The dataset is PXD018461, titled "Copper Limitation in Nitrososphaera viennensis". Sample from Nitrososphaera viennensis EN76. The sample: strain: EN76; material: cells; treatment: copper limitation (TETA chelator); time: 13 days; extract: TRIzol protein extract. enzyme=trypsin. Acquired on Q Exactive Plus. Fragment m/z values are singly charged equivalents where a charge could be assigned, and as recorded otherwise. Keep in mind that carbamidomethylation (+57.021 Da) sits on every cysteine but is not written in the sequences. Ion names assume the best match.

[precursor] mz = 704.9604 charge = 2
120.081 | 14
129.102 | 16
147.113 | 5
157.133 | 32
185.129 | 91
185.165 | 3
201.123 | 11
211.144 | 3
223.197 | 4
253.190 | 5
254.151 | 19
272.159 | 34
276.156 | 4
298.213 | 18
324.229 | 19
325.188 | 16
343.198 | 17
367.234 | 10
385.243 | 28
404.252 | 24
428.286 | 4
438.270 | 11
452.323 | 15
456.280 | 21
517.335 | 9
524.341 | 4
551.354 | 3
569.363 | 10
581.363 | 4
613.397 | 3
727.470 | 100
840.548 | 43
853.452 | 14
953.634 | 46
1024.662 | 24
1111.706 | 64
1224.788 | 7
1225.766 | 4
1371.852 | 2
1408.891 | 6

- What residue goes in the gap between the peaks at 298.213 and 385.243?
  A difference of 87.030 is observed; it matches serine (S), residue mass 87.032.

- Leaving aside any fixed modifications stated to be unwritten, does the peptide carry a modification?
  No modifications to list.

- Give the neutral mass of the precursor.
  By the relation M = (m/z − 1.00728) × 2, M is 1407.906 Da.

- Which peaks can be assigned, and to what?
  147.113 (y1) | 276.156 (y2) | 404.252 (y3) | 517.335 (y4) | 727.470 (y6) | 840.548 (y7) | 953.634 (y8) | 1024.662 (y9) | 1111.706 (y10) | 1224.788 (y11) | 185.129 (b2) | 298.213 (b3) | 385.243 (b4) | 456.280 (b5) | 569.363 (b6) | 129.102 (y1-H2O) | 613.397 (y5-NH3) | 367.234 (b4-H2O) | 438.270 (b5-H2O) | 551.354 (b6-H2O) | 157.133 (a2) | 428.286 (a5) | 201.123 (int(LS)) | 211.144 (int(LP)) | 254.151 (int(ALS-H2O)) | 272.159 (int(ALS)) | 324.229 (int(LLP)) | 343.198 (int(ALSA)) | 452.323 (int(PLLK)) | 581.363 (int(PLLKE))

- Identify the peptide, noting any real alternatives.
  LALSALLPLLKEK
Estimated probability: 99%

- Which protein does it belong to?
  Putative pyruvate dehydrogenase/ pyruvate oxidase (pox, A0A060HL06), residues 320 to 332.

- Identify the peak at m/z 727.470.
  That peak, m/z 727.470, is y6: the last 6 residues (PLLKEK), charge 1+.